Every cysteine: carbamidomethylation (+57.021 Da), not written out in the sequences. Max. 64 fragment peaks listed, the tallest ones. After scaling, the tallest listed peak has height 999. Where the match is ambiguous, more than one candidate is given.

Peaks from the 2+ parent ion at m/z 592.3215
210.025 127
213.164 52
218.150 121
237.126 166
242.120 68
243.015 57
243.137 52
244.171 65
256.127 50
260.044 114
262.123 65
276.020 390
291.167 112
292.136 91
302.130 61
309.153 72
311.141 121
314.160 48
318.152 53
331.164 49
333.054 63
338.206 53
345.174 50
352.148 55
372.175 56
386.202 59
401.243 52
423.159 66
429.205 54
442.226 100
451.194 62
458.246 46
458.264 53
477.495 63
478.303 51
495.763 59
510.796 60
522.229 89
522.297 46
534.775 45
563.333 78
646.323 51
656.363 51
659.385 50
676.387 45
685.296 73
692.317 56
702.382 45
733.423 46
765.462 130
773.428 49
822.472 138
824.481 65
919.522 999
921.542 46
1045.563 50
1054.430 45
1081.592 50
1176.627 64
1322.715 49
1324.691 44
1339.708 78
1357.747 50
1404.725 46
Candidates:
#1 YTPGSSLIFAK, 99%
Monoisotopic mass: 1182.6285 Da
Matched intensity: 31%
Bond coverage: 6 of 10
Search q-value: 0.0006
Protein: Small ribosomal subunit protein mS46 (RSM28, Q03430)
Observed mass: 1182.628 Da
Residues whose order the peaks leave open: S5-L7, I8-F9, A10-K11
Fragment annotation:
y9: 919.522
a2: 237.126
y8: 822.472
y7: 765.462
y2: 218.150
y10²⁺: 510.796
y4: 478.303
int(TPG): 256.127

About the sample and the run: This sample is of Saccharomyces cerevisiae origin. Conditions of this sample: material: mitochondria. Proteolysis was carried out with trypsin. Measured on impact II. Charge deconvolution was applied to those fragments whose charge was readable.